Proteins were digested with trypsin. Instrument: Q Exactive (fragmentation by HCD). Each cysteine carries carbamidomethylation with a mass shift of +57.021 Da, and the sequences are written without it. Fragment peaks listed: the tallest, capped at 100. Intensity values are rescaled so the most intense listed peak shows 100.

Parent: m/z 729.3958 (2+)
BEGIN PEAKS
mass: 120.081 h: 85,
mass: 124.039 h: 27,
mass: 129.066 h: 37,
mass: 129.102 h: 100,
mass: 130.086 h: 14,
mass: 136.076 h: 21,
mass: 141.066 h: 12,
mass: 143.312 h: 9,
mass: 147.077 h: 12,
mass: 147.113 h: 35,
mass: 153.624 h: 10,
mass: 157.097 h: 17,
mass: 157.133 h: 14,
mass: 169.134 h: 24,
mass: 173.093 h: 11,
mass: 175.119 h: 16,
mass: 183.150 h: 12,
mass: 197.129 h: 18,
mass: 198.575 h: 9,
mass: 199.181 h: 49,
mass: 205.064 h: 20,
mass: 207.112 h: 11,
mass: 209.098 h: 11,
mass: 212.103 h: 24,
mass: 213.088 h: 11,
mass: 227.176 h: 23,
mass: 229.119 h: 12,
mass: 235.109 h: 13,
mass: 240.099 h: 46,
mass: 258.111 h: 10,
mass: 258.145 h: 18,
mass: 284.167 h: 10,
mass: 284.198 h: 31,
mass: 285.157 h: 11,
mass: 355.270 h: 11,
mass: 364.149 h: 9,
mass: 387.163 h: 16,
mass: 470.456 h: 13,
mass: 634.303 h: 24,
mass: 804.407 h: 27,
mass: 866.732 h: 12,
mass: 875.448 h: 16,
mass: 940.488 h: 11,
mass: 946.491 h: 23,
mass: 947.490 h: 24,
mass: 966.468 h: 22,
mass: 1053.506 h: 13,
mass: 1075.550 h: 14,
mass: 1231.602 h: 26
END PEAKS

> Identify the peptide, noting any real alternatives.
  LIGVEAAGLGVDTDK - 99%

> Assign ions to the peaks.
y_1 (147.11), y_6 (634.30), y_8 (804.41), y_9 (875.45), y_10 (946.49), y_13 (1231.60), b_2 (227.18), b_3 (284.20), y_1-H2O (129.10), y_1-NH3 (130.09), a_2 (199.18), y_10 13C (947.49)